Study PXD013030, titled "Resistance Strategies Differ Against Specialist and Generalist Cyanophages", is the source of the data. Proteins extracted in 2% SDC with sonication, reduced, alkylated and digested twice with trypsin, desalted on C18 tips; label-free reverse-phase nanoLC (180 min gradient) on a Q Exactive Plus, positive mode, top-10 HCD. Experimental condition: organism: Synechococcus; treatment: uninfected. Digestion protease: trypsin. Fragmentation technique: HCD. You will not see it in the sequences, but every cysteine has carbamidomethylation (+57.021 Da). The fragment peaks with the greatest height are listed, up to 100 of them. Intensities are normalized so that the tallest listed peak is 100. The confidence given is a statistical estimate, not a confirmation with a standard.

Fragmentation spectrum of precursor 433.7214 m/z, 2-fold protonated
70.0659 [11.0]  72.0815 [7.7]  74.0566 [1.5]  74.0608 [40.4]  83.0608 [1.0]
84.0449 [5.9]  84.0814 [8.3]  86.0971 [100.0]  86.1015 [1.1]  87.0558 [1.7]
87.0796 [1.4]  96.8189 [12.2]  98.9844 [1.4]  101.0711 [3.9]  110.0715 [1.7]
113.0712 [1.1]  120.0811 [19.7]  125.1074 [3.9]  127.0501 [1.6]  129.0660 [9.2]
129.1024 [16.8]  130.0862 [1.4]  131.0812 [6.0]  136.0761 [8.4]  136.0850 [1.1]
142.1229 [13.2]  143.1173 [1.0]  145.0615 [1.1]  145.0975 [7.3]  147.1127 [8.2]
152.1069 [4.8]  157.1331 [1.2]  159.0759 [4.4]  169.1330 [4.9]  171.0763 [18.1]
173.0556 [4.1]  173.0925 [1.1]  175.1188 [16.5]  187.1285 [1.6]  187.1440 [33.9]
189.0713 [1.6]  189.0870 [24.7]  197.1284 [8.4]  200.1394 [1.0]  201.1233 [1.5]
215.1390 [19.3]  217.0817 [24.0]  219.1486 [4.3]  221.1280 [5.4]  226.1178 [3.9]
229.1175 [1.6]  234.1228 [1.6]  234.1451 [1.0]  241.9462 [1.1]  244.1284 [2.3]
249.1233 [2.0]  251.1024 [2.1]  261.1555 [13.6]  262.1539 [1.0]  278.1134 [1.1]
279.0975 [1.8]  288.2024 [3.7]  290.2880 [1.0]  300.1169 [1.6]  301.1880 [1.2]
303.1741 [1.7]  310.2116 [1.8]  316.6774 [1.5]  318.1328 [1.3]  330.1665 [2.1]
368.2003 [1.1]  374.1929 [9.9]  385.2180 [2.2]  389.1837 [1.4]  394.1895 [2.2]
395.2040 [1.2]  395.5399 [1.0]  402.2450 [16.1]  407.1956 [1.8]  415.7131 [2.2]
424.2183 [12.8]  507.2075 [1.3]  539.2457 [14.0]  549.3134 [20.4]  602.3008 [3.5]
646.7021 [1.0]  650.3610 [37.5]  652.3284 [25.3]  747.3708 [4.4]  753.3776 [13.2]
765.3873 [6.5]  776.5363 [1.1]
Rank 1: TDTFNLR
Conf.: very high, 99%
Error: -1.3 ppm; Intensity explained: 48%; Bond coverage: 6 of 6; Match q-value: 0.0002; Precursor neutral mass: 865.428 Da; Residues the ladder does not order: none
Fragment matches:
74.0608,a_1
86.0971,immonium L/I
87.0558,immonium N
120.0811,immonium F
175.1188,y_1
189.0870,a_2
217.0817,b_2
221.1280,int TF-CO
249.1233,int TF
288.2024,y_2
300.1169,b_3-H2O
316.6774,y_5-H2O++
318.1328,b_3
374.1929,y_6-H2O++
385.2180,y_3-NH3
402.2450,y_3
549.3134,y_4
650.3610,y_5
747.3708,y_6-H2O
765.3873,y_6